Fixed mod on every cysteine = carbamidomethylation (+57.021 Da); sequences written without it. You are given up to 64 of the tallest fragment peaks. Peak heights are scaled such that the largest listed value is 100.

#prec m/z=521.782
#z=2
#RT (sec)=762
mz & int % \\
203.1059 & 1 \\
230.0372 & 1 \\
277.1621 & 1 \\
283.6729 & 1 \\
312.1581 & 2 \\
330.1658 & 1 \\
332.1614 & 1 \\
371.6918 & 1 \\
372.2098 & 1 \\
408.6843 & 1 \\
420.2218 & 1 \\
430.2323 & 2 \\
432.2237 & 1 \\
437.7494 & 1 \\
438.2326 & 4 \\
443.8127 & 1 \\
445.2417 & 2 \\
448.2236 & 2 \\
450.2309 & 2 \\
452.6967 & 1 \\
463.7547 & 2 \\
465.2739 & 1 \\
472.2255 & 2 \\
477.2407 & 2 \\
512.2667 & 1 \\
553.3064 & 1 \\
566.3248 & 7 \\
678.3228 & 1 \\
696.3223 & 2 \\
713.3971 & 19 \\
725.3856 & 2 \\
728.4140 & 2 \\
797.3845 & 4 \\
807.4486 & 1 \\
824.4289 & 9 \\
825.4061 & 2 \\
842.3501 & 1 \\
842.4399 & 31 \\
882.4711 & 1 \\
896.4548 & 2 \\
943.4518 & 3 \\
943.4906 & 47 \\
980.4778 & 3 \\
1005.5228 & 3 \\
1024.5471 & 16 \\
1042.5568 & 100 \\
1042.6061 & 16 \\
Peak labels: 438.2326 -> y4 | 566.3248 -> y5 | 283.6729 -> y5 2+ | 713.3971 -> y6 | 842.4399 -> y7 | 943.4906 -> y8 | 330.1658 -> b3 | 477.2407 -> b4 | 825.4061 -> b7 | 896.4548 -> b8 | 420.2218 -> y4-H2O | 824.4289 -> y7-H2O | 312.1581 -> b3-H2O | 1042.5568 -> p
Top candidate: VTEFKYGAK (99%)
PTMs: none | Calculated mass: 1041.5495 Da | Matched intensity: 74% | Cleavages seen: 7 of 8 | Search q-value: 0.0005 | Taxon: Bos taurus | Neutral mass: 1041.549 Da

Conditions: The material is from Bos taurus. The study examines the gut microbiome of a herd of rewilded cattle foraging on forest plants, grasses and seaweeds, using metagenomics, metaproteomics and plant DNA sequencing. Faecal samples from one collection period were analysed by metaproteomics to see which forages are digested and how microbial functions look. Conditions of this sample: material: feces; setting: rewilded free-ranging herd, forest and coastal foraging; extract: microbial cell protein, in-gel tryptic digest. Digestion of the proteins employed trypsin. Measurements were performed with timsTOF Pro as the instrument.